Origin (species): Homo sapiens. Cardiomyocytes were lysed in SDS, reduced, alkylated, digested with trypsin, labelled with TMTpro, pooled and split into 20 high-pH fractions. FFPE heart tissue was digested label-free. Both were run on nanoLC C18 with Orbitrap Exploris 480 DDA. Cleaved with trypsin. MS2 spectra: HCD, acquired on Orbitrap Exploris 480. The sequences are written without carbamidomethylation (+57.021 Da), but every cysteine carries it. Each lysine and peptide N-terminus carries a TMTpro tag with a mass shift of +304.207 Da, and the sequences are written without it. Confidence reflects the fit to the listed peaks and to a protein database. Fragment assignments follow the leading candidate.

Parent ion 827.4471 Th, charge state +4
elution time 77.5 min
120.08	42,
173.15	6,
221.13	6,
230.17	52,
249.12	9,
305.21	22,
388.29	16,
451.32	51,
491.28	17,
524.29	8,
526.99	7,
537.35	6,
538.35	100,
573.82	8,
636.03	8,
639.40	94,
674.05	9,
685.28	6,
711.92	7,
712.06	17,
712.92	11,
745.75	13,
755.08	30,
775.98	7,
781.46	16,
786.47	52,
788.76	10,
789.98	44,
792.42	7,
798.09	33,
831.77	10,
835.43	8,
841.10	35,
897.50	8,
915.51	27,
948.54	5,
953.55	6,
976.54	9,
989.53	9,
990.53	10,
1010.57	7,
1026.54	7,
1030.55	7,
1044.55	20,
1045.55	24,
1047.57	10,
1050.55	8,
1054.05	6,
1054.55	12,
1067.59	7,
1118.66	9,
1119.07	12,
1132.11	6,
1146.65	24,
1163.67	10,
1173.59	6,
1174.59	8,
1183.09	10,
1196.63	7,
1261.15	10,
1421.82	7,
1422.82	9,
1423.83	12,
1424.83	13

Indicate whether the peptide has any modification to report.
No modifications to list.

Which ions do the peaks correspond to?
120.08 = Imm-F, 221.13 = internal-FT-CO, 249.12 = internal-FT, 305.21 = cleaved tag, 451.32 = y1, 491.28 = b2, 524.29 = b7++, 526.99 = b9+++, 538.35 = y2, 573.82 = b8++, 636.03 = b12+++, 639.40 = y3, 674.05 = b13+++, 685.28 = internal-PTENNE, 712.06 = b14+++, 755.08 = b15+++, 781.46 = b9-NH3++, 786.47 = y4, 789.98 = b9++, 798.09 = b16+++, 841.10 = b17+++, 897.50 = y5-H2O, 915.51 = y5, 948.54 = a6, 953.55 = b12++, 976.54 = b6, 1010.57 = b13++, 1026.54 = y6-H2O, 1030.55 = b7-NH3, 1044.55 = y6, 1045.55 = y6 isotope, 1047.57 = b7, 1067.59 = b14++, 1132.11 = b15++, 1146.65 = b8, 1173.59 = y7, 1174.59 = y7 isotope, 1196.63 = b16++, 1261.15 = b17++

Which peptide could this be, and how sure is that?
  ADRETVAVKPTENNEEEFTSK	99%

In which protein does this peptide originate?
Eukaryotic translation initiation factor 5B (EIF5B, O60841), residues 74 to 94.

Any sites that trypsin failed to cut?
Missed cleavages: 1; C-terminal to R3.

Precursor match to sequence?
By calculation the m/z is 827.4463, which means an error of +1.0 ppm.